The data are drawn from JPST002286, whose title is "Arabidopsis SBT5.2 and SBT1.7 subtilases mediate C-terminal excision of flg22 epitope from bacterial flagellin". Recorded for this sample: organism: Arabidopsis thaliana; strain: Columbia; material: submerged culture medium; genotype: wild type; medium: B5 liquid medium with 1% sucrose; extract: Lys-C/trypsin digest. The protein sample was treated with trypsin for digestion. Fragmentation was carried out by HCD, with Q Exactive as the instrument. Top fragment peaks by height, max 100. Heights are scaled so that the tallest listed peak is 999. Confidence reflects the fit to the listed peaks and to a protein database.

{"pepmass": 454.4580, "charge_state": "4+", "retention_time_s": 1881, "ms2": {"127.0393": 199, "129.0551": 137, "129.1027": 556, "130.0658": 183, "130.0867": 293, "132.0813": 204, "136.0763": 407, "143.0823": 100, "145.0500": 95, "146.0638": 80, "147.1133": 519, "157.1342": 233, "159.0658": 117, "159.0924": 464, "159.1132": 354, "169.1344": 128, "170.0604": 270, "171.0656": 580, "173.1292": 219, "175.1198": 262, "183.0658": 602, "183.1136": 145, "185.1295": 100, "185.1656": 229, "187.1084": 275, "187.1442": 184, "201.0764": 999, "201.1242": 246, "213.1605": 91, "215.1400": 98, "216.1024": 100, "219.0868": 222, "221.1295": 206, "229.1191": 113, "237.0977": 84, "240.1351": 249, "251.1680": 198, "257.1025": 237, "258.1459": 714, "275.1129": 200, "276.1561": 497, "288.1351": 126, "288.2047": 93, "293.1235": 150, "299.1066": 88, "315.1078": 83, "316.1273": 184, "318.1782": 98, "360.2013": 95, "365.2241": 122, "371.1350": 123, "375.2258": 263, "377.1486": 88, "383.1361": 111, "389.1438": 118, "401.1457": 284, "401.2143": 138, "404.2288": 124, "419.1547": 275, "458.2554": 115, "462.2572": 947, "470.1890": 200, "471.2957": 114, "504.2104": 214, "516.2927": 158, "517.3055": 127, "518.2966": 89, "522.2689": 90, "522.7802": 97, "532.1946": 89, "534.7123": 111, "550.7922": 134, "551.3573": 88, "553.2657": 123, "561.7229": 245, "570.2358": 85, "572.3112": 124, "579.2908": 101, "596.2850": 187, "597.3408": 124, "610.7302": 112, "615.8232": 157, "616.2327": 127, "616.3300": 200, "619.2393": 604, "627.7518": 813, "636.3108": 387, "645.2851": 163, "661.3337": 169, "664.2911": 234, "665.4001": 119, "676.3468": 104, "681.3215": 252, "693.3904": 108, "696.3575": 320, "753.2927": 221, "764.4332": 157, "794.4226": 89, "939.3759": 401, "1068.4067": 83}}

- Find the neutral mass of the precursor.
  A neutral mass of 1813.803 Da follows from (m/z − 1.00728) × 4.

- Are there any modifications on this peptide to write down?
  The answer is no.

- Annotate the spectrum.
  147.1133: y1 | 276.1561: y2 | 375.2258: y3 | 462.2572: y4 | 676.3468: y6 | 316.1273: b2 | 570.2358: b8++ | 627.7518: b9++ | 129.1027: y1-H2O | 130.0867: y1-NH3 | 258.1459: y2-H2O | 130.0658: y2-NH3++ | 504.2104: b7-NH3++ | 561.7229: b8-NH3++ | 619.2393: b9-NH3++ | 288.1351: a2 | 159.0924: immonium W

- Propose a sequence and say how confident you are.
  WEWHRNDDDVSVEK
Match confidence: confident, 99%

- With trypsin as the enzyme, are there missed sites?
  Missed sites: 1, after R5.

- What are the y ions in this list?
  y1, y2, y3, y4 and y6.

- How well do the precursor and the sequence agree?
  The theoretical value, m/z 454.4578, yields a relative error of +0.5 ppm.

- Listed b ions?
  b2, b8 and b9.